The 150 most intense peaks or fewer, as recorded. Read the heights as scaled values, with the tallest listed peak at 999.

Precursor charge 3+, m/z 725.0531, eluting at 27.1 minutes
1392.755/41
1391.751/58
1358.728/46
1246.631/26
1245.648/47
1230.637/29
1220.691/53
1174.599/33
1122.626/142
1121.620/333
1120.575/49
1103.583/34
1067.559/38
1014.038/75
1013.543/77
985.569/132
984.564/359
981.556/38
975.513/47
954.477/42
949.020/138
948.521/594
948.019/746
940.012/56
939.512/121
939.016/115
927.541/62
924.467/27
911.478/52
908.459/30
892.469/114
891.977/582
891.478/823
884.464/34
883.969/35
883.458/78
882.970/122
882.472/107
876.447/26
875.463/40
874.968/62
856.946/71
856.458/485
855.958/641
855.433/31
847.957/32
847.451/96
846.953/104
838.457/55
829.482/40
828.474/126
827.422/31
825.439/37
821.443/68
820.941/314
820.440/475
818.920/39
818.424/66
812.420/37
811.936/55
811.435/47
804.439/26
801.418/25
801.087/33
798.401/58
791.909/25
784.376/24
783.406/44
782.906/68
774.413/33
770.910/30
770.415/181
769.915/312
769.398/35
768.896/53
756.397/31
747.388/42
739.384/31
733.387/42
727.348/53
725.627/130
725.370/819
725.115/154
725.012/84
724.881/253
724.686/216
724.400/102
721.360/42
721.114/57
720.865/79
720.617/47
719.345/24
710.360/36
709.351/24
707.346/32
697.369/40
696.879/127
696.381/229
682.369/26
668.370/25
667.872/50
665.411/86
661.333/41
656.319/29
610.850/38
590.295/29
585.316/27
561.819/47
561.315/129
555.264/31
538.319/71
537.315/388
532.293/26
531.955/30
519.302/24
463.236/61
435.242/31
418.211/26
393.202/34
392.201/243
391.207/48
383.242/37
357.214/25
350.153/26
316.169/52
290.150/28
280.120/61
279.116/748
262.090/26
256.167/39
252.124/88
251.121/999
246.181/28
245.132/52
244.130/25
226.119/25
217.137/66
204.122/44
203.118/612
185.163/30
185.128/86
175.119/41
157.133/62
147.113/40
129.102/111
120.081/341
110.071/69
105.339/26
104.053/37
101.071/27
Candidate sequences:
1. FMLAATFGNVHGVYKPGHVK | 0.99
PTMs: none | Formula: C102H153N27O24S | Calculated monoisotopic mass: 2172.1302 Da | Share of listed intensity explained: 70% | Cleavages seen: 18 of 19 | From protein: Fructose-bisphosphate aldolase (Amuc_0721, B2UQ23) | Position in protein: 202-221 | Protein's organism: Akkermansia muciniphila | Measured neutral mass: 2172.137 Da | Residues the ladder does not order: P16-G17
Matched peaks:
imm(M) 104.053
imm(H) 110.071
imm(F) 120.081
y1-H2O 129.102
y1 147.113
int. LA-CO 157.133
int. LA 185.128
int. ML-CO 217.137
int. AAT-H2O 226.119
int. AAT 244.130
int. ML 245.132
y2 246.181
a2 251.121
a2 13C 252.124
int. LAA 256.167
b2 279.116
b2 13C 280.120
int. MLA 316.169
int. LAAT 357.214
y3 383.242
int. PGHV 391.207
b3 392.201
b3 13C 393.202
int. FGNV 418.211
a4 435.242
b4 463.236
y5 537.315
y5 13C 538.319
y10 2+ 561.315
y10 2+ 13C 561.819
y11 2+ 610.850
y6 665.411
y12 2+ 667.872
y12 2+ 13C 668.370
y13 2+ 696.381
y13 2+ 13C 696.879
y14 2+ 769.915
y14 2+ 13C 770.415
y14 2+ 13C2 770.910
y15 2+ 820.440
y15 2+ 13C 820.941
y15 2+ 13C2 821.443
y7 828.474
y7 13C 829.482
y16-H2O 2+ 846.953
y16-H2O 2+ 13C 847.451
y16-H2O 2+ 13C2 847.957
y16 2+ 855.958
y16 2+ 13C 856.458
y17-H2O 2+ 882.472
y17-H2O 2+ 13C 882.970
y17 2+ 891.478
y17 2+ 13C 891.977
y8 927.541
y18-H2O 2+ 939.016
y18-H2O 2+ 13C 939.512
y18-H2O 2+ 13C2 940.012
y18 2+ 948.019
y18 2+ 13C 948.521
y18 2+ 13C2 949.020
y9 984.564
y9 13C 985.569
y19 2+ 1013.543
y19 2+ 13C 1014.038
y10 1121.620
y10 13C 1122.626
y11 1220.691
y13 1391.751
y13 13C 1392.755

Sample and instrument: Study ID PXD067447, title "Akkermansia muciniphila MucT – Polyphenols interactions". Derived from Akkermansia muciniphila ATCC BAA-835. The sample was digested using trypsin. Fragmentation by HCD; spectra measured on Orbitrap Exploris 480.